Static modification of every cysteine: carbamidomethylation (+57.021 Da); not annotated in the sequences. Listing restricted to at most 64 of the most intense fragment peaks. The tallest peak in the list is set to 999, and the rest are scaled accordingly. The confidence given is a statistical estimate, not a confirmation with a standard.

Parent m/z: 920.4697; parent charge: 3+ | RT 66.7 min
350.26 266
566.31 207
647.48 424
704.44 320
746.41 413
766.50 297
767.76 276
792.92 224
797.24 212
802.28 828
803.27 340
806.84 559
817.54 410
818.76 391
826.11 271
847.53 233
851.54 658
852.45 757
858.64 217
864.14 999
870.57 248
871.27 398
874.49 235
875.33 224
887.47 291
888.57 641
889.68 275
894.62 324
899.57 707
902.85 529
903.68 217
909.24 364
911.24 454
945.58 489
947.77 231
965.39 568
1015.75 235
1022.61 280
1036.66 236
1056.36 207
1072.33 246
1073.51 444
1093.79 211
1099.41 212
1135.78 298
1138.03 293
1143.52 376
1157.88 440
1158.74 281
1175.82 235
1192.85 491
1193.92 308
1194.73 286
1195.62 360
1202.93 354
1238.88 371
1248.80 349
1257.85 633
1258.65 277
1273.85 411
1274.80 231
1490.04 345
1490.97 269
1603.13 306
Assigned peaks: y8 (945.58); y14 2+ (851.54); y15 2+ +D (909.24); y18 2+ +N(+0.98)VI (1072.33); y19 2+ +M (1138.03); y20 3+ +N (797.24); y21 2+ +S (1238.88); y21 3+ (826.11); y22 3+ +L (864.14); y23 3+ +A (887.47); b14 2+ (802.28); b20 2+ (1143.52); b21 2+ +V (1192.85); b22 2+ +E (1257.85); b14-H2O 2+ (792.92); b22-H2O 2+ (1248.80); b17 2+ or y16 2+ (965.39)
Call: VALSNMN(+0.98)VIDRKPYPDDENLVEVK
P(correct): 50%
Also possible: VALSN(+0.98)MNVIDRKPYPDDENLVEVK (confidence 15%); VALSNMNVIDR(+0.98)KPYPDDENLVEVK (confidence 10%); something else (confidence 25%)
The fragments leave the site open.
Observed mass: 2758.387 Da

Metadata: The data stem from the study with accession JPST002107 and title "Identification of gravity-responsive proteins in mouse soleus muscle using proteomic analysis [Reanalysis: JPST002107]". Sample from Mus musculus. Soleus muscle proteins, apparently split into soluble and insoluble fractions, tryptic digestion, LC-MS/MS data-dependent acquisition on LTQ Orbitrap Elite; Mascot search against UniProt, 1% FDR; label-free quantification in Progenesis. The protease here was trypsin. MS/MS on LTQ Orbitrap Elite, fragmentation by CID. Fragment masses are of low resolution, good to about 0.5 m/z.